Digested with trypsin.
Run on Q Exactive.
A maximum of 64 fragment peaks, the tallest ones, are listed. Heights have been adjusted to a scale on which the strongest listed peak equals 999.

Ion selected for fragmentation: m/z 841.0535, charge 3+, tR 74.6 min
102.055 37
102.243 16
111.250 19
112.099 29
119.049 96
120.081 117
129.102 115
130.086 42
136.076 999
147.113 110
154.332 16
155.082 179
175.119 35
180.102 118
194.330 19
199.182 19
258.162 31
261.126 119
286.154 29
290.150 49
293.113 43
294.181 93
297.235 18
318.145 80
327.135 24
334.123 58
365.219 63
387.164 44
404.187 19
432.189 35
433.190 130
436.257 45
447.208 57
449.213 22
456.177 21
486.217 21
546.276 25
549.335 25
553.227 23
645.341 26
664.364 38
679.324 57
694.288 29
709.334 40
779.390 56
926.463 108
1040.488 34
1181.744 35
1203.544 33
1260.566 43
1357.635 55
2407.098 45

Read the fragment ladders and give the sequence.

The precursor is at m/z 841.0535, its charge is 3+, and its neutral mass is 2520.139 Da.

From a start of water plus a proton (19.018), the y ions read from the C-terminal end:
y1 147.113: +128.095 = K
y2 294.181: +147.068 = F
y3 365.219: +71.038 = A
y4 436.257: +71.038 = A
y5 549.335: +113.078 = L/I
y6 664.364: +115.029 = D
y7 779.390: +115.026 = D
y8 926.463: +147.073 = F
y9 1040.488: +114.025 = N
y10 1203.544: +163.056 = Y
y11 1260.566: +57.022 = G
y12 1357.635: +97.069 = P
Going from the last y ion to the whole peptide (MH+): 1163.51 = residues not identified by this step

b fragments, read from the N-terminus, starting with one proton (1.007):
b2 261.126: +260.119 = a gap that may be L/I + M(+15.99), or P + Y (this step gives no order)
b3 447.208: +186.082 = W
b4 546.276: +99.068 = V
b5 709.334: +163.058 = Y

Between the cleavages of b 709.334 and y 1357.635, by the precursor mass: 455.18 = residues not identified by this step

So far the sequence reads {260.119}WVY{455.18}PGYNFDDLAAFK, with masses in place of the unread parts. L stands for leucine or isoleucine, which have the same mass.

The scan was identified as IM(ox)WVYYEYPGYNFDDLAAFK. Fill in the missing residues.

IM(ox) weighs 260.119, for the gap of 260.119.
YEY weighs 455.169, for the gap of 455.18.
The whole peptide comes to 2520.135 Da, against 2520.139 measured.

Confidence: near certain
Matched peaks: 136.076 is immonium Y | 155.082 is PG internal | 433.190 is M(ox)WV internal | 261.126 is b2 | 120.081 is immonium F | 129.102 is y1-H2O | 147.113 is y1 | 926.463 is y8 | 294.181 is y2 | 318.145 is YPG internal | 365.219 is y3 | 334.123 is M(ox)W internal | 447.208 is b3 | 679.324 is y12^2 | 779.390 is y7 | 1357.635 is y12 | 290.150 is AAF internal | 436.257 is y4 | 293.113 is YE internal | 1260.566 is y11 | 130.086 is y1-NH3 | 709.334 is b5 | 664.364 is y6 | 102.055 is immonium E | 432.189 is PGYN internal | 1040.488 is y9 | 1203.544 is y10 | 286.154 is WV internal | 645.341 is b5-CH4SO | 549.335 is y5 | 546.276 is b4 | 327.135 is YY internal | 553.227 is YEYP internal | 456.177 is YYE internal